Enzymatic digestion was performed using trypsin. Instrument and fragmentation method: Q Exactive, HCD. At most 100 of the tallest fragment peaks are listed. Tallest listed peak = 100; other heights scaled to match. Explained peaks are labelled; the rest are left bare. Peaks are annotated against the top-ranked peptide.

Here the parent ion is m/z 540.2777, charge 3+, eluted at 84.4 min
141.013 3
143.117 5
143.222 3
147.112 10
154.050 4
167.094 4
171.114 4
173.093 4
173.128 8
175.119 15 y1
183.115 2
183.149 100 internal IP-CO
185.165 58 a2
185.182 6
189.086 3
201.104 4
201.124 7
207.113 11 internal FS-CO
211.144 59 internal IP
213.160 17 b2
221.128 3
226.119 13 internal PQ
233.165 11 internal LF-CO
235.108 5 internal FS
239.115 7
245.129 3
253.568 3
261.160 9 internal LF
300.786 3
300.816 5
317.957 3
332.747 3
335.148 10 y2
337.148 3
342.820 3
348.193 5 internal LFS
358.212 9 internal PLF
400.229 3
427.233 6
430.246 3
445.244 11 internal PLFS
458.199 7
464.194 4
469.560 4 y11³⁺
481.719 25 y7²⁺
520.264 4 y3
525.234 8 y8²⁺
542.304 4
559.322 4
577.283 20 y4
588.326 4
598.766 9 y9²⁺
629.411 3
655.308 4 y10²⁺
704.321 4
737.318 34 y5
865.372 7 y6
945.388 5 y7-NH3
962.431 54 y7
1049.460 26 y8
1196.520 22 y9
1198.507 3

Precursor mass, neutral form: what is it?
1617.811 Da, from (m/z − 1.00728) × 3.

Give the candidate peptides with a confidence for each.
1. VIPLFSPQC[Carbamidomethyl]GK[Carbamidomethyl]C[Carbamidomethyl]R 90%